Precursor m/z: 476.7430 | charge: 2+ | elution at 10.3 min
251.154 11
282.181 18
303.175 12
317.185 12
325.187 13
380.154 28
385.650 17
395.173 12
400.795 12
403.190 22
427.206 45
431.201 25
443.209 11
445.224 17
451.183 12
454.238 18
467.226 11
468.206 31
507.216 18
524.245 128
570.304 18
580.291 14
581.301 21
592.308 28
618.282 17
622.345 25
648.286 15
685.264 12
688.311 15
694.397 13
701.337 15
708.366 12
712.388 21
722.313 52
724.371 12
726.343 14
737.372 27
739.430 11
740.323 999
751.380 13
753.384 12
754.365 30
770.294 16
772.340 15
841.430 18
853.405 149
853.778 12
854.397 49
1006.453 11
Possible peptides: {"VISEYADR": "probable"}
PTMs: none; Molecular formula: C41H65N11O15; Cleavages seen: 4 of 7; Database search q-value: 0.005; Protein's organism: Phytophthora nicotianae; Measured neutral mass: 951.471 Da
Fragment matches:
  740.323 y_6
  853.405 y_7
  524.245 y_4
  722.313 y_6-H2O
  427.206 y_7^2+
  592.308 b_5
  507.216 y_4-NH3
  282.181 b_3-H2O
  451.183 int(SEYA)

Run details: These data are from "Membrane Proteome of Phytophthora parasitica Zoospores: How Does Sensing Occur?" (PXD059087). Taxonomy: Phytophthora nicotianae. Sample conditions: material: zoospore cell body membrane fraction; time: zoospore stage; medium: V8 liquid medium, then 2% water agar for 7 days, zoospores released in water; extract: membrane-enriched (Mem-PER), SDS-PAGE gel band in-gel tryptic digest. Protease: trypsin. The mass spectrometer was timsTOF Pro.